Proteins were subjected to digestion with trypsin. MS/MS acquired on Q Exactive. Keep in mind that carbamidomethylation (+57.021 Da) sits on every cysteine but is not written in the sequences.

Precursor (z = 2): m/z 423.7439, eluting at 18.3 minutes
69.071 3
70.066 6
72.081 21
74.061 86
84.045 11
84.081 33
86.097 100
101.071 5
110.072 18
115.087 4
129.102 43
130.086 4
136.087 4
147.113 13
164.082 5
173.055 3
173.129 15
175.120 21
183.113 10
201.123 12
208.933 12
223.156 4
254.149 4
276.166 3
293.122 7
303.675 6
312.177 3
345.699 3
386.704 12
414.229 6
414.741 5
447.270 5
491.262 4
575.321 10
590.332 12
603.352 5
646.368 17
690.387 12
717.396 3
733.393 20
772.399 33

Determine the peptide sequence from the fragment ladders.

The precursor at m/z 423.7439 with charge 2+ has a neutral mass of 845.473 Da.

y-ion ladder, read starting at the C-terminus, from H2O plus a proton (19.018):
y1 175.120: +156.102 = R
y2 276.166: +101.046 = T
y3 447.270: +171.104 = K(+43.01)
y4 575.321: +128.051 = Q
y5 646.368: +71.047 = A
y6 733.393: +87.025 = S
Taking the last y ion from MH+ leaves 113.09 = L/I

Sequence matched: ISAQK(carb)TR (theoretical mass 845.472 Da). Note that the steps do not separate L from I.

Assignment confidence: 90%
Peak annotations: [(175.120, "y1"), (276.166, "y2"), (447.270, "y3"), (575.321, "y4"), (646.368, "y5"), (733.393, "y6"), (201.123, "b2"), (183.113, "b2-18"), (254.149, "b3-18"), (173.129, "a2"), (414.741, "precursor-18^2"), (74.061, "imm T"), (84.045, "imm Q-17"), (86.097, "imm L/I"), (101.071, "imm Q")]